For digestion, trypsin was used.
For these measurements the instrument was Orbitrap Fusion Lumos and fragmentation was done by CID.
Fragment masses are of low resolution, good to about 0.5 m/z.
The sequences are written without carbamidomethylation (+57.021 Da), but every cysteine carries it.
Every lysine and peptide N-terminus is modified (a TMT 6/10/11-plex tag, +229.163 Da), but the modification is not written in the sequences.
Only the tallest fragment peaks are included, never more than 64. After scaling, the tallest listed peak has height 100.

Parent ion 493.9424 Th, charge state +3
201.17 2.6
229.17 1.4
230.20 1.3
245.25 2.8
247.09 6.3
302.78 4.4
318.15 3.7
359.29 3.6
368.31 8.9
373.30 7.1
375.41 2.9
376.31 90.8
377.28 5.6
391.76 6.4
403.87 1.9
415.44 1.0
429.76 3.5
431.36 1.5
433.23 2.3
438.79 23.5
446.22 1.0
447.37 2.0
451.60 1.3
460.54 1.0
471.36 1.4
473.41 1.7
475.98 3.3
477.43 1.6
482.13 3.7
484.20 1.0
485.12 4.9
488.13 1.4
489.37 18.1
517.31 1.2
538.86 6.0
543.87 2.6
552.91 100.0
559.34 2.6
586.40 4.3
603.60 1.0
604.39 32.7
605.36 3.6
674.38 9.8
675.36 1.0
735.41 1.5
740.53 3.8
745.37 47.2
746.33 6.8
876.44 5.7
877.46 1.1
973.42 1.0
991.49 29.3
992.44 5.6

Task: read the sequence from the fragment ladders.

From precursor m/z 493.9424 and charge 3+, the neutral mass comes to 1478.805 Da.

Reading the y ions from the C-terminus, with water plus a proton (19.018) as the start:
y1 376.31: +357.29 = K(+229.16)
y2 489.37: +113.06 = L/I
y3 604.39: +115.02 = D
y4 735.41: +131.02 = M
Gap from the last y ion to MH+: 744.40 = an open gap

The b-ion series, read from the N-terminus, with a start of 1.007 (one proton):
b 559.34: +558.33 = an open gap
b 674.38: +115.04 = D
b 745.37: +70.99 = A
b 876.44: +131.07 = M
b 991.49: +115.05 = D
Mass difference, last b ion to MH+ minus H2O: 470.31 = a gap consistent with K(+229.16) + L/I

Partial sequence: <558.33>DAMDLK. Each L may be isoleucine.

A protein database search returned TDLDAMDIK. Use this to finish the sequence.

Gap 558.33 -> (tmt)-TDL (558.322)
Whole peptide: calculated 1478.806 Da, measured 1478.805.

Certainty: 99%
Fragment annotation:
552.91  b8^2+
376.31  y1
745.37  b5
604.39  y3
991.49  b7
438.79  b6^2+
489.37  y2
674.38  b4
368.31  y4^2+
373.30  b5^2+
746.33  b5 iso1
876.44  b6
992.44  b7 iso1
377.28  y1 iso1
302.78  y3^2+
586.40  y3-H2O
605.36  y3 iso1
429.76  b6-H2O^2+
245.25  y2^2+
559.34  b3
543.87  b8-H2O^2+
735.41  y4
877.46  b6 iso1
675.36  b4 iso1